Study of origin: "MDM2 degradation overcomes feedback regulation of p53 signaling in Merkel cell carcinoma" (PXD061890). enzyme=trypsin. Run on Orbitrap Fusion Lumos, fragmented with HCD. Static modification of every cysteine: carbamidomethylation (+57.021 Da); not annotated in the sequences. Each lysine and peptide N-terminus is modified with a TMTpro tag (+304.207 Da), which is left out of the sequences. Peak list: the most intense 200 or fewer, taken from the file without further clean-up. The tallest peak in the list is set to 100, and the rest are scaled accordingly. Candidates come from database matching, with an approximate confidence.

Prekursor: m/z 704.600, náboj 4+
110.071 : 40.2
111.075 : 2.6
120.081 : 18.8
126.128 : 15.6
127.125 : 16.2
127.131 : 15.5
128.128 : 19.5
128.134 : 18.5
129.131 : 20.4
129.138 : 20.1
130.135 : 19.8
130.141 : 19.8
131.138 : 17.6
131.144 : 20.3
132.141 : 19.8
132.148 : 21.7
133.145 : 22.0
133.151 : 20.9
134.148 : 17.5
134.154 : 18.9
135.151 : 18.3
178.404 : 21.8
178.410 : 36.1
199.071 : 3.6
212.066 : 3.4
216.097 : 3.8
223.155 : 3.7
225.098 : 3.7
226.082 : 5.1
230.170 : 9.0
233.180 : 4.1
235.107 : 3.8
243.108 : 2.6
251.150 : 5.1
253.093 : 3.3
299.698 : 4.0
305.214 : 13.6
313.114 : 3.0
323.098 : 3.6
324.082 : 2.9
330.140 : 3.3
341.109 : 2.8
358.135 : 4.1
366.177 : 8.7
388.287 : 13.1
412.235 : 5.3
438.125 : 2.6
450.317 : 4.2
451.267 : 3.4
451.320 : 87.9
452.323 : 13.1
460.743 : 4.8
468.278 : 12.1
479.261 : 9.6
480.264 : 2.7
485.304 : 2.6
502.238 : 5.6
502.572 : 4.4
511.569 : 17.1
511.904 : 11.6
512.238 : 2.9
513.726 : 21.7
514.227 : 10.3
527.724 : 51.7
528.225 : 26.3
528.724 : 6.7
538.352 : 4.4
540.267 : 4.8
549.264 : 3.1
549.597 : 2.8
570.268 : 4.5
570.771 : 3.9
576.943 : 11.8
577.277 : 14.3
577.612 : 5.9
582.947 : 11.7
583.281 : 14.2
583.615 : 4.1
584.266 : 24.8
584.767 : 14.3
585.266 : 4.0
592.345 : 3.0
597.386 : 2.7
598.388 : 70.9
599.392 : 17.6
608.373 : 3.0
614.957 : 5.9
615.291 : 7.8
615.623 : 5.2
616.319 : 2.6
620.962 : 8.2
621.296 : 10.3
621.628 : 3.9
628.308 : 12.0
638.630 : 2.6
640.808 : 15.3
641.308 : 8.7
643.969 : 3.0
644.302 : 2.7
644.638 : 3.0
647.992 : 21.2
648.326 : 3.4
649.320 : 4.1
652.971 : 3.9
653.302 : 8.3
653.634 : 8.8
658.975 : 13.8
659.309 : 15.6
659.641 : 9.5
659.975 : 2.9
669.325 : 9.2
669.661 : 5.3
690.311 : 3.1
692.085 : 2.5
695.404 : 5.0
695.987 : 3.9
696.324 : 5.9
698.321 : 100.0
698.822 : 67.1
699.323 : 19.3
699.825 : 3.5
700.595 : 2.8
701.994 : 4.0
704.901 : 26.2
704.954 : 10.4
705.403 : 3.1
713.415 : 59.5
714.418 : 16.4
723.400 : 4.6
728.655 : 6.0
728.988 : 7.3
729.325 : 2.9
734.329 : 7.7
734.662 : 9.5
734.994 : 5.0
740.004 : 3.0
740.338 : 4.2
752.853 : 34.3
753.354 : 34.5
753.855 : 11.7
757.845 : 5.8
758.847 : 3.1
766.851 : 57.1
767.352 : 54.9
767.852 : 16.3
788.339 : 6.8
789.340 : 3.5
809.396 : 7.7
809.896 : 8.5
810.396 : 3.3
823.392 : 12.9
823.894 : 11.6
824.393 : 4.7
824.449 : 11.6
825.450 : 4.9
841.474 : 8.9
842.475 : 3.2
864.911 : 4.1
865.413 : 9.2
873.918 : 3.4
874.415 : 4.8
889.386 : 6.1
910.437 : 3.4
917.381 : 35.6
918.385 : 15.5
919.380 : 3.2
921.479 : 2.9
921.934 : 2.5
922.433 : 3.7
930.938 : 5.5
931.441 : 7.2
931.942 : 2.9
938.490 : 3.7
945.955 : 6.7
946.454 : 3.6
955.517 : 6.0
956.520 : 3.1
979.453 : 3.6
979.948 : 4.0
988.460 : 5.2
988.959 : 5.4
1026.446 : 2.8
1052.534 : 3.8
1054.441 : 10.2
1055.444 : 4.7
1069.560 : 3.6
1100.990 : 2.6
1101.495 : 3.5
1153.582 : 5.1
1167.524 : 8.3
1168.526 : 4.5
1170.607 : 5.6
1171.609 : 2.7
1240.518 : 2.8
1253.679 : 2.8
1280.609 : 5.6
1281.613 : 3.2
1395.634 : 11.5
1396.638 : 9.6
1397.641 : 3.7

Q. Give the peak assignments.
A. 451.320 [y1+], 598.388 [y2+], 299.698 [y2++], 713.415 [y3+], 841.474 [y4+], 955.517 [y5+], 1069.560 [y6+], 1170.607 [y7+], 468.278 [b1+], 628.308 [b2+], 788.339 [b3+], 917.381 [b4+], 1054.441 [b5+], 527.724 [b5++], 1167.524 [b6+], 584.266 [b6++], 1280.609 [b7+], 640.808 [b7++], 1395.634 [b8+], 698.321 [b8++], 766.851 [b9++], 511.569 [b9+++], 823.392 [b10++], 549.264 [b10+++], 873.918 [b11++], 582.947 [b11+++], 930.938 [b12++], 620.962 [b12+++], 658.975 [b13+++], 740.004 [b15+++], 695.404 [y3-H2O+], 824.449 [y4-NH3+], 412.235 [y4-H2O++], 938.490 [y5-NH3+], 1052.534 [y6-NH3+], 1153.582 [y7-NH3+], 757.845 [b9-H2O++], 864.911 [b11-H2O++], 921.934 [b12-H2O++], 922.433 [b12-NH3++], 979.453 [b13-NH3++], 1100.990 [b15-NH3++], 889.386 [a4+], 1026.446 [a5+], 216.097 [internal TN], 223.155 [internal HL-CO], 225.098 [internal DH-CO], 243.108 [internal NQ], 251.150 [internal HL], 253.093 [internal DH], 330.140 [internal TNN], 358.135 [internal NQD], 366.177 [internal LDH], 479.261 [internal HLLD], 110.071 [immonium H], 120.081 [immonium F], 305.214 [tag ion], 126.128 [tag reporter], 127.125 [tag reporter], 127.131 [tag reporter], 128.128 [tag reporter], 128.134 [tag reporter], 129.131 [tag reporter], 129.138 [tag reporter], 130.135 [tag reporter], 130.141 [tag reporter], 131.138 [tag reporter], 131.144 [tag reporter], 132.141 [tag reporter], 132.148 [tag reporter], 133.145 [tag reporter], 133.151 [tag reporter], 134.148 [tag reporter], 134.154 [tag reporter], 135.151 [tag reporter], 111.075 [immonium H M+1], 452.323 [y1+ M+1], 480.264 [internal HLLD M+1], 511.904 [b9+++ M+1], 512.238 [b9+++ M+2], 528.225 [b5++ M+1], 528.724 [b5++ M+2], 549.597 [b10+++ M+1], 583.281 [b11+++ M+1], 583.615 [b11+++ M+2], 584.767 [b6++ M+1], 585.266 [b6++ M+2], 599.392 [y2+ M+1], 621.296 [b12+++ M+1], 621.628 [b12+++ M+2], 641.308 [b7++ M+1], 659.309 [b13+++ M+1], 659.641 [b13+++ M+2], 659.975 [b13+++ M+3], 698.822 [b8++ M+1], 699.323 [b8++ M+2], 699.825 [b8++ M+3], 714.418 [y3+ M+1], 740.338 [b15+++ M+1], 767.352 [b9++ M+1], 767.852 [b9++ M+2], 789.340 [b3+ M+1], 823.894 [b10++ M+1], 824.393 [b10++ M+2], 825.450 [y4-NH3+ M+1], 842.475 [y4+ M+1], 874.415 [b11++ M+1], 918.385 [b4+ M+1], 919.380 [b4+ M+2], 931.441 [b12++ M+1], 931.942 [b12++ M+2], 956.520 [y5+ M+1], 979.948 [b13-NH3++ M+1], 1055.444 [b5+ M+1], 1101.495 [b15-NH3++ M+1], 1168.526 [b6+ M+1], 1171.609 [y7+ M+1], 1281.613 [b7+ M+1], 1396.638 [b8+ M+1], 1397.641 [b8+ M+2]

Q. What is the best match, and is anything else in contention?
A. YCCEHLLDHITNNQDFK
Match probability: 99%

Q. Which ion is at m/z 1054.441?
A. Peak at m/z 1054.441, assigned b5+: the first 5 residues (YCCEH), charge 1+.

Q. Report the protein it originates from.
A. Protein phosphatase 1A (PPM1A, P35813), residues 70 to 86.